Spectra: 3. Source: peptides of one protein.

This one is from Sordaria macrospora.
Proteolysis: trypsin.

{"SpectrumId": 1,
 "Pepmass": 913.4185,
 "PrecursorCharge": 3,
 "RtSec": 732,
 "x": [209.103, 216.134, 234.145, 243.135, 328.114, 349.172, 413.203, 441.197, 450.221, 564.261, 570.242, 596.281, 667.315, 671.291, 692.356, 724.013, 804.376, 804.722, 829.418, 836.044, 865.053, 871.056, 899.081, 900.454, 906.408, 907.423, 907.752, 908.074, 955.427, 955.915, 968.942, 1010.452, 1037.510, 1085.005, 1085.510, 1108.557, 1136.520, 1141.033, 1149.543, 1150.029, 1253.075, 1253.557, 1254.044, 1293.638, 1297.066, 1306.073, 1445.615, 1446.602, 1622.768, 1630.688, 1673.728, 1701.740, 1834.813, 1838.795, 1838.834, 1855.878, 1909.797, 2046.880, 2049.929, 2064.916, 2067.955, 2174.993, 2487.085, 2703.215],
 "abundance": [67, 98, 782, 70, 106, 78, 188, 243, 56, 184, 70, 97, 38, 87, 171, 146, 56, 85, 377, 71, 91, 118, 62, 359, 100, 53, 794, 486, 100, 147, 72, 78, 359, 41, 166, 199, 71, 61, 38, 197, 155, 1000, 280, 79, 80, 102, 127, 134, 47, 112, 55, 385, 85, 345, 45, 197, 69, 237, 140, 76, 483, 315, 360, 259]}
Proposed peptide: [-17.0265]-QSEIETPDRYNEGQAHAHKNTDSK
Probability: 99%
Peaks accounted for: y2 234.145, y3 349.172, y4 450.221, y5 564.261, y6 692.356, y7 829.418, y8 900.454, y9 1037.510, y10 1108.557, y12 1293.638, y16 1855.878, y18 2067.955, y19 2+ 1085.005, y20 2+ 1149.543, b3 328.114, b4 441.197, b5 570.242, b6 671.291, b12 1445.615, b14 1630.688, b15 1701.740, b16 1838.795, b17 2+ 955.427, b18 2046.880, b19 2174.993, b22 2+ 1253.075, y2-H2O 216.134, y16-NH3 1838.834, y18-H2O 2049.929, y20-NH3 2+ 1141.033, b20-NH3 2+ 1136.520, b22-H2O 2487.085, a4 413.203, precursor-H2O 3+ 907.423, precursor-NH3 3+ 907.752, internal AH 209.103, internal EI 243.135

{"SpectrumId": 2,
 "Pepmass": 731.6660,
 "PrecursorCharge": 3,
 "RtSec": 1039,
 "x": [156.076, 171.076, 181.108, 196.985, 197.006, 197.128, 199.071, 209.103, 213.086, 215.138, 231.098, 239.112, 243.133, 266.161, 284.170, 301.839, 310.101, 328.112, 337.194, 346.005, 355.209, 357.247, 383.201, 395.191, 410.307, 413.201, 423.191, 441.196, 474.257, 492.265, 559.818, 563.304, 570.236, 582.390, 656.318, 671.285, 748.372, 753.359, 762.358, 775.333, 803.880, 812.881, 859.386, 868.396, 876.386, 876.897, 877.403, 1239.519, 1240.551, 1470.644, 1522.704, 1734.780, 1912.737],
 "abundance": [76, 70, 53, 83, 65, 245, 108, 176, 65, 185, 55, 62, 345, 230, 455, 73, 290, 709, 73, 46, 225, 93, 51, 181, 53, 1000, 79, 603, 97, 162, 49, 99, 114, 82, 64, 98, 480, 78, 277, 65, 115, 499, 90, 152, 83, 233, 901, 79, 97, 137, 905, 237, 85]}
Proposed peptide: [-17.0265]-QSEIETPDRYNEGQAHAHK
Probability: 90%
Peaks accounted for: y2 284.170, y3 355.209, y4 492.265, y5 563.304, y7 748.372, y13 1522.704, y15 2+ 876.897, b2 199.071, b3 328.112, b4 441.196, b5 570.236, b6 671.285, y2-H2O 266.161, y3-H2O 337.194, y4-H2O 474.257, y15-H2O 1734.780, y15-NH3 2+ 868.396, b3-H2O 310.101, a2 171.076, a4 413.201, internal AH-CO 181.108, internal AH 209.103, internal PD 213.086, internal EI-CO 215.138, internal ET 231.098, internal EI 243.133, internal PDRYNE 775.333

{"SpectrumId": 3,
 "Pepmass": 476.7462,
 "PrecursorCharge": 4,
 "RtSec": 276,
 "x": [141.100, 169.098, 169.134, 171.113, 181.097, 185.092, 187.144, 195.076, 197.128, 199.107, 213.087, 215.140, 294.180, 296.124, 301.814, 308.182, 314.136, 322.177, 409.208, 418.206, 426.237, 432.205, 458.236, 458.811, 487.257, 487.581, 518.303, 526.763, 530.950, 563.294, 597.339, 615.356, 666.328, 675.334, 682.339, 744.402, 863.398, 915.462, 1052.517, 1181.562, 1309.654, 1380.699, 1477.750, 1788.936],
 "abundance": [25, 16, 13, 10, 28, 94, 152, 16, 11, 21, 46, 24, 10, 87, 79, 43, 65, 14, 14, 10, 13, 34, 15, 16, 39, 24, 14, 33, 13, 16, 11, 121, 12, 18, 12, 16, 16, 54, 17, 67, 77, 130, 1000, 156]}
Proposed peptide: DPTLPAKEHGNEPSRGAK
Probability: 99%
Peaks accounted for: y5 518.303, y6 615.356, y6 2+ 308.182, y7 744.402, y9 915.462, y9 2+ 458.236, y10 1052.517, y10 2+ 526.763, y11 1181.562, y12 1309.654, y13 1380.699, y14 1477.750, y15 3+ 530.950, y17 1788.936, b2 213.087, b3 314.136, y6-H2O 597.339, y13-NH3 2+ 682.339, b2-H2O 195.076, b3-H2O 296.124, b4-H2O 409.208, a2 185.092, internal PA 169.098, internal PT-CO 171.113, internal PT-H2O 181.097, internal TL-CO 187.144, internal TL-H2O 197.128, internal PT 199.107, internal TL 215.140, internal PAKE 426.237, internal PAKEH 563.294

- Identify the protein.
  Uncharacterized protein (SMACR_05766, A0A8S8ZQQ4).

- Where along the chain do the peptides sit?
  QSEIETPDRYNEGQAHAHK (50-68), QSEIETPDRYNEGQAHAHKNTDSK (50-73), DPTLPAKEHGNEPSRGAK (104-121).

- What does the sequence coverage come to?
  42 of its 146 residues (29%).